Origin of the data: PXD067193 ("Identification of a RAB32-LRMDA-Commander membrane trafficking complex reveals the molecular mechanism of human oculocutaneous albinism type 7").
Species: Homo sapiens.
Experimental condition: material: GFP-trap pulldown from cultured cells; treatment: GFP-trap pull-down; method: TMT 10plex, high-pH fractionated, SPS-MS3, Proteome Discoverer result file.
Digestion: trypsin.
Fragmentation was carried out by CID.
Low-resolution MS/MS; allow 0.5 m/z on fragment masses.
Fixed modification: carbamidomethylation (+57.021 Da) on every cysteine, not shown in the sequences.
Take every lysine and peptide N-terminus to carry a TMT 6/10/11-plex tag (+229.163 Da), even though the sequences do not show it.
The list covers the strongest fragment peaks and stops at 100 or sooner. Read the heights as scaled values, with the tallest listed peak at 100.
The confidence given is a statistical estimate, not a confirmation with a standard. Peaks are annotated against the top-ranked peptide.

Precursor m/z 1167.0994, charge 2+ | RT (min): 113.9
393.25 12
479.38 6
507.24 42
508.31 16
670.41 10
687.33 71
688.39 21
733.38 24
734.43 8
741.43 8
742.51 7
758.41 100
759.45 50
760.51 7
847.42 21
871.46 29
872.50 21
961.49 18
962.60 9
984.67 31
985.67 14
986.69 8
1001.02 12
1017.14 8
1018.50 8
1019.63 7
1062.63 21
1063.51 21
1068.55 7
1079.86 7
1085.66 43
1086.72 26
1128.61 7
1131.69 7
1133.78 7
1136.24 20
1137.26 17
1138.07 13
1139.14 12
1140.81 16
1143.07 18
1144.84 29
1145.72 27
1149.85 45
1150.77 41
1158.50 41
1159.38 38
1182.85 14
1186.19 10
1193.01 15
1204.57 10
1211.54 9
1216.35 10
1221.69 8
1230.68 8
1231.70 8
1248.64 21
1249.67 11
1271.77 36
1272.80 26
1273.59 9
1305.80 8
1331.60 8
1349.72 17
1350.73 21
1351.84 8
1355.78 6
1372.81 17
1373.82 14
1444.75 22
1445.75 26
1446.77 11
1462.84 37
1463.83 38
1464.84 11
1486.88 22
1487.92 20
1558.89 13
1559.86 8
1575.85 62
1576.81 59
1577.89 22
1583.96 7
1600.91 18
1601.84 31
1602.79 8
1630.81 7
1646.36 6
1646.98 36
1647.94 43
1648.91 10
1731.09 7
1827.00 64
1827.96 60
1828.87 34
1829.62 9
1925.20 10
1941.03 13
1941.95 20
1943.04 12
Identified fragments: {"y6": 687.33, "y7": 758.41, "y8": 871.46, "y9": 984.67, "y10": 1085.66, "y11": 1271.77, "y12": 1372.81, "y13": 1486.88, "y14": 1600.91, "y16": 1827.00, "y17": 1941.03, "b1": 393.25, "b2": 507.24, "b4": 733.38, "b5": 847.42, "b6": 961.49, "b7": 1062.63, "b8": 1248.64, "b9": 1349.72, "b10": 1462.84, "b11": 1575.85, "b12": 1646.98, "y6-NH3": 670.41, "y7-NH3": 741.43, "y10-NH3": 1068.55, "y12-NH3": 1355.78, "y14-NH3": 1583.96, "b8-H2O": 1230.68, "b8-NH3": 1231.70, "b9-H2O": 1331.60, "b10-H2O": 1444.75, "b10-NH3": 1445.75, "b11-NH3": 1558.89, "a2": 479.38, "precursor-H2O^2": 1158.50, "b2+i": 508.31, "y6+i": 688.39, "b4+i": 734.43, "y7+i": 759.45, "y8+i": 872.50, "b6+i": 962.60, "y9+i": 985.67, "y10+i": 1086.72, "b8+i": 1249.67, "y11+i": 1272.80, "y12+i": 1373.82, "b10-NH3+i": 1446.77, "b10+i": 1463.83, "y13+i": 1487.92, "b11-NH3+i": 1559.86, "b11+i": 1576.81, "b12+i": 1647.94, "y16+i": 1827.96}
Candidate sequences:
1. YNPENNTWTLIAPMNVAR [99%]
Modified residues: only the fixed ones | Monoisotopic mass: 2332.1837 Da | Mass error: +0.2 ppm | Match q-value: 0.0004 | Source protein: Influenza virus NS1A-binding protein (IVNS1ABP, Q9Y6Y0) | Location: 532-549 | Protein's organism: Homo sapiens | Residues whose order the peaks leave open: P3-E4, P13-R18